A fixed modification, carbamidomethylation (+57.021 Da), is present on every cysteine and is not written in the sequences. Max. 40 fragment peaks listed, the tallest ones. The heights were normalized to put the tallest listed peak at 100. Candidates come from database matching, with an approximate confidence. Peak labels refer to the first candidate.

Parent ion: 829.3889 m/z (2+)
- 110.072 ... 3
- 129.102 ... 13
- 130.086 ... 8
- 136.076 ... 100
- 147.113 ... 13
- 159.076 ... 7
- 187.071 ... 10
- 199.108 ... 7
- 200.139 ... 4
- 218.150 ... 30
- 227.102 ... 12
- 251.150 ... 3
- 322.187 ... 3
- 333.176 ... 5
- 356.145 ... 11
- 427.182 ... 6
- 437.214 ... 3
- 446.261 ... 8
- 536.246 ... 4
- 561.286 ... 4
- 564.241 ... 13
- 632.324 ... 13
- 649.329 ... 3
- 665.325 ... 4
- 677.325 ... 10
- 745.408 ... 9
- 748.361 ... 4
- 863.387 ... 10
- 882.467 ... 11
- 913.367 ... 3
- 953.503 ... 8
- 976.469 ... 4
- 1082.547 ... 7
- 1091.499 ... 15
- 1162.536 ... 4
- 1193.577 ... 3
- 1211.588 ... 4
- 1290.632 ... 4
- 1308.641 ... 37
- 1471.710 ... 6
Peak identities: 110.07 [imm H]; 129.10 [y1-18]; 130.09 [y1-17]; 136.08 [imm Y]; 147.11 [y1]; 159.08 [a2]; 187.07 [b2]; 199.11 [internal PE-28]; 200.14 [y2-18]; 218.15 [y2]; 227.10 [internal PE]; 251.15 [internal HI]; 322.19 [internal AHI]; 333.18 [y3]; 356.15 [internal PEE]; 427.18 [internal PEEA]; 437.21 [internal HIAD]; 446.26 [y4]; 561.29 [y5]; 564.24 [internal PEEAH]; 632.32 [y6]; 677.33 [internal PEEAHI]; 745.41 [y7]; 882.47 [y8]; 913.37 [b8]; 953.50 [y9]; 1082.55 [y10]; 1193.58 [y11-18]; 1211.59 [y11]; 1290.63 [y12-18]; 1308.64 [y12]; 1471.71 [y13]
Proposed peptide: DAYPEEAHIADLDAK [confident, 99%]
PTMs: none; Elemental formula: C72H108N18O27; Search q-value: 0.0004; Neutral mass: 1656.763 Da

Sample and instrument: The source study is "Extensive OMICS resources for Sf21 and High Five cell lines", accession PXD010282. Species listed for the study: Spodoptera frugiperda and Trichoplusia ni. Conditions of this sample: strain: Sf21; material: cells; extract: tryptic peptides, high pH reversed-phase prefractionated; method: MaxQuant Andromeda peak list, HCD FTMS. The sample was digested using trypsin. Multiply charged fragments may be listed at their singly charged m/z, since the data were charge-deconvoluted.